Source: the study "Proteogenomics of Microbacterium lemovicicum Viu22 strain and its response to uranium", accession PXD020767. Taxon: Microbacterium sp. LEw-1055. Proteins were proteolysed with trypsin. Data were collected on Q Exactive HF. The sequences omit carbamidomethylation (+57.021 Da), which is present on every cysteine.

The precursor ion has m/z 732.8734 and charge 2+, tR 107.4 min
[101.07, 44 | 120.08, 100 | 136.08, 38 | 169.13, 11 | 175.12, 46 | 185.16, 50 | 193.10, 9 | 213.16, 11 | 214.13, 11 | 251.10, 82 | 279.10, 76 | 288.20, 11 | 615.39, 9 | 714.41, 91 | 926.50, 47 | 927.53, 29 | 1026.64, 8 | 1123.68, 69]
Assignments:
175.12 y1
288.20 y2
714.41 y6
926.50 y8
279.10 b2
251.10 a2
120.08 imm. F
136.08 imm. Y
Peptide: DYFLPDPVTELR, probability 0.90
PTMs: none | Elemental formula: C68H101N15O21 | Explained intensity: 66% | Bonds covered: 5 of 11 | Neutral mass: 1463.732 Da